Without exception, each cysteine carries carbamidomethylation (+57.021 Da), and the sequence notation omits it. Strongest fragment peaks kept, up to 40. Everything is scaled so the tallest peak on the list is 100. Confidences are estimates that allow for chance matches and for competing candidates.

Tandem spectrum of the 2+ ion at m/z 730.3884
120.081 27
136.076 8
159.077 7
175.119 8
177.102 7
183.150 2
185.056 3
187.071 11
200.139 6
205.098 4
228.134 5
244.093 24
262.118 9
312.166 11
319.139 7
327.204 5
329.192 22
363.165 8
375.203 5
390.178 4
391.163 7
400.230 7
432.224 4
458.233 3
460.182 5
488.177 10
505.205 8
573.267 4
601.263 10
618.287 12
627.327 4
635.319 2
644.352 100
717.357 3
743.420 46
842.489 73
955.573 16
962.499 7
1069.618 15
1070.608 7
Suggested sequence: DAGFNIVVPFAPGR
Confidence: very strong
Formula: C68H102N18O18 | Theoretical neutral mass: 1458.7619 Da | Mass error: +0.2 ppm | Matched intensity: 92% | Bond coverage: 10 of 13 | Protein match: Catalase-peroxidase (katG, A0AA44WD45) | Protein positions: 591-604 | Precursor neutral mass: 1458.762 Da | Order not fixed by the main ion series: D1-A2, P9-F10, P12-G13
Peaks accounted for:
120.081 → imm F
159.077 → a(2)
175.119 → y(1)
177.102 → internal GF-CO
187.071 → b(2)
200.139 → internal NI-CO
205.098 → internal GF
228.134 → internal NI
244.093 → b(3)
262.118 → internal FN
312.166 → y(3)-NH3
319.139 → internal GFN
327.204 → internal NIV
329.192 → y(3)
363.165 → a(4)
375.203 → internal FNI
390.178 → internal AGFN
391.163 → b(4)
400.230 → y(4)
432.224 → internal GFNI
488.177 → b(5)-NH3
505.205 → b(5)
601.263 → b(6)-NH3
618.287 → b(6)
627.327 → y(6)-NH3
644.352 → y(6)
717.357 → b(7)
743.420 → y(7)
842.489 → y(8)
955.573 → y(9)
1069.618 → y(10)

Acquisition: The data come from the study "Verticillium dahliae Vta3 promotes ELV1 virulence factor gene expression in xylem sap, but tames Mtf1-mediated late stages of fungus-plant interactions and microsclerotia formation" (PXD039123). The sample was obtained from Verticillium dahliae JR2. Sample conditions: strain: JR2; material: mycelium; medium: potato dextrose medium; time: 5 days growth; extract: GFP-Trap pull-down eluate. Enzyme: trypsin. Note that the instrument was Q Exactive HF. Fragment m/z values are singly charged equivalents where a charge could be assigned, and as recorded otherwise.